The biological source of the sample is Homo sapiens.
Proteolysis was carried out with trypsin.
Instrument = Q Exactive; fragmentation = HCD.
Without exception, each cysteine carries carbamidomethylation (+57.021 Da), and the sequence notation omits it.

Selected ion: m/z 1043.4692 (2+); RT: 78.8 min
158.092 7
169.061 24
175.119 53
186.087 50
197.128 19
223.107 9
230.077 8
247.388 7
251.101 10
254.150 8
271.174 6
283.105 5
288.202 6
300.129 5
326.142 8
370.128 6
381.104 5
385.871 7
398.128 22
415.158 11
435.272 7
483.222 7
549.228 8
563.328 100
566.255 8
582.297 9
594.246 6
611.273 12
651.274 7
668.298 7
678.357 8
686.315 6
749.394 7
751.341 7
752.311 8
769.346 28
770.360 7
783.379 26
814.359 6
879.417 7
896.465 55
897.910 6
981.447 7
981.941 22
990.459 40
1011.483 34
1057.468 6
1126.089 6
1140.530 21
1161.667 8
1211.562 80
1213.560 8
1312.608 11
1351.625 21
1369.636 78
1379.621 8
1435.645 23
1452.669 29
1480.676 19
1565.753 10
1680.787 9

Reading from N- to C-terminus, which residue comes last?
Arginine [R].

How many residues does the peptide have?
Its length is 18 residues.

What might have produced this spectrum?
[Acetyl]-GQNDLM[Oxidation]GTAEDFADQFLR (0.90)

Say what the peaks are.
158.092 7 y1-NH3
169.061 24 ?
175.119 53 y1
186.087 50 ?
197.128 19 ?
223.107 9 ?
230.077 8 int. ND
247.388 7 ?
251.101 10 ?
254.150 8 ?
271.174 6 y2-NH3
283.105 5 ?
288.202 6 y2
300.129 5 ?
326.142 8 ?
370.128 6 ?
381.104 5 ?
385.871 7 ?
398.128 22 ?
415.158 11 ?
435.272 7 y3
483.222 7 ?
549.228 8 ?
563.328 100 y4
566.255 8 ?
582.297 9 ?
594.246 6 ?
611.273 12 ?
651.274 7 ?
668.298 7 ?
678.357 8 y5
686.315 6 ?
749.394 7 y6
751.341 7 ?
752.311 8 ?
769.346 28 ?
770.360 7 ?
783.379 26 ?
814.359 6 ?
879.417 7 ?
896.465 55 y7
897.910 6 ?
981.447 7 ?
981.941 22 ?
990.459 40 ?
1011.483 34 y8
1057.468 6 ?
1126.089 6 ?
1140.530 21 y9
1161.667 8 ?
1211.562 80 y10
1213.560 8 ?
1312.608 11 y11
1351.625 21 y12-H2O
1369.636 78 y12
1379.621 8 ?
1435.645 23 ?
1452.669 29 y13-CH4SO
1480.676 19 ?
1565.753 10 y14-CH4SO
1680.787 9 y15-CH4SO

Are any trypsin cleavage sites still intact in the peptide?
Zero missed sites.

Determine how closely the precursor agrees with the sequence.
Theoretical m/z = 1043.4627, thus error = +6.2 ppm.

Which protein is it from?
Surfeit locus protein 4 (SURF4, O15260), residues 2 to 19.